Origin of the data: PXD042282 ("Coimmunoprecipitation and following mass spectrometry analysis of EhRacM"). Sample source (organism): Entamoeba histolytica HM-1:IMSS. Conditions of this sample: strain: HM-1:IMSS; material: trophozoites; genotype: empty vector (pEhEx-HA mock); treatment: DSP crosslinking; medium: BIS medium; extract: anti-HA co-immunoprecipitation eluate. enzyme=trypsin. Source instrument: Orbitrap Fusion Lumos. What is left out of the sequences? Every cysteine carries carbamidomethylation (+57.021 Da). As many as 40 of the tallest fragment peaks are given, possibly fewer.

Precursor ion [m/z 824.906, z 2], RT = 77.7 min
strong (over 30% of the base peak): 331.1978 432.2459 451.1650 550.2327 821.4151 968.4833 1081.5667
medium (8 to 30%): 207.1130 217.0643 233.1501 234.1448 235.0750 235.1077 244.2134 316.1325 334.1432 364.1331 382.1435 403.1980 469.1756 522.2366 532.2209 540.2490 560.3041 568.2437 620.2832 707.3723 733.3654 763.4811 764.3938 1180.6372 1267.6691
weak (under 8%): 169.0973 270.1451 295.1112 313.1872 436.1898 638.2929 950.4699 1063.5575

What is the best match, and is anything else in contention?
SFM[Oxidation]SVIFGGFGATPSK
Conf.: 99%

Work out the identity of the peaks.
207.1130 is a2; 217.0643 is M[Oxidation]S-H2O internal; 234.1448 is y2; 235.0750 is M[Oxidation]S internal; 235.1077 is b2; 270.1451 is ATP internal; 295.1112 is FM[Oxidation] internal; 313.1872 is y3-H2O; 316.1325 is M[Oxidation]SV-H2O internal; 331.1978 is y3; 334.1432 is M[Oxidation]SV internal; 364.1331 is b3-H2O; 382.1435 is b3; 432.2459 is y4; 451.1650 is b4-H2O; 469.1756 is b4; 540.2490 is a5; 550.2327 is b5-H2O; 560.3041 is y6; 568.2437 is b5; 707.3723 is y7; 764.3938 is y8; 821.4151 is y9; 950.4699 is y10-H2O; 968.4833 is y10; 1063.5575 is y11-H2O; 1081.5667 is y11; 1180.6372 is y12; 1267.6691 is y13

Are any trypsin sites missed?
No missed sites.

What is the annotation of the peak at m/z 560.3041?
The ion at m/z 560.3041 is y6, corresponding to the last 6 residues (GATPSK), charge 1+.

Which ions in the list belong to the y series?
y2, y3, y4, y6, y7, y8, y9, y10, y11, y12 and y13.